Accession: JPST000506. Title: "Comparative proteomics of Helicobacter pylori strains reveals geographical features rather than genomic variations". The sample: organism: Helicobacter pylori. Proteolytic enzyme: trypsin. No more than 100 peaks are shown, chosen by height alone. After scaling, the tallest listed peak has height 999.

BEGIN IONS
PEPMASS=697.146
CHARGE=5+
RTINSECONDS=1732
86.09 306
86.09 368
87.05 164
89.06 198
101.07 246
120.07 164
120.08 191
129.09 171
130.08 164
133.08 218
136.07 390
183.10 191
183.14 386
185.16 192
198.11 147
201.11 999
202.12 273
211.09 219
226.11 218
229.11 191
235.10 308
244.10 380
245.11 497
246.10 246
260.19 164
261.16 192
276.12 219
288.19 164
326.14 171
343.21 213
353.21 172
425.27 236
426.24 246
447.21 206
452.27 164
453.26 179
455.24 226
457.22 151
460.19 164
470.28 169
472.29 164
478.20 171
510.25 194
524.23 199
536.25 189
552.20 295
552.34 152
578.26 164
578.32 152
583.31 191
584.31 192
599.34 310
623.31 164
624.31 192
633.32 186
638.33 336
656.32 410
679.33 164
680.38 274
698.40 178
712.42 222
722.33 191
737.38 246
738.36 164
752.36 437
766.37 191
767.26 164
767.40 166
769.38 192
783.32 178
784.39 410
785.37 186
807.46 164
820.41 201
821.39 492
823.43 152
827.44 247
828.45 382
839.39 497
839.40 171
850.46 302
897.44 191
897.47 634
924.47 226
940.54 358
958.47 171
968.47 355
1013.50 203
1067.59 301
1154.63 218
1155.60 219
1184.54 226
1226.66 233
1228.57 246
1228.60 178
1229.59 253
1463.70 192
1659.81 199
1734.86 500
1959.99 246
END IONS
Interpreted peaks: 86.09 imm(L/I), 120.08 imm(F), 425.27 y3, 510.25 b4, 656.32 y5, 752.36 b6, 784.39 y6, 821.39 b7-H2O, 839.40 b7, 897.47 y7, 968.47 b8-H2O, 1067.59 y9, 1154.63 y10, 1228.57 b10
Likeliest peptide: [Carbamidomethyl]-APHFLESFQNYAPLLEVNEASGLLQC[Carbamidomethyl]AHLR
Match confidence: 25%
Next best: APH[Carbamidomethyl]FLESFQNYAPLLEVNEASGLLQC[Carbamidomethyl]AHLR, 10%; another sequence or form, 65%
The site of the modification is ambiguous.
Observed mass: 3480.694 Da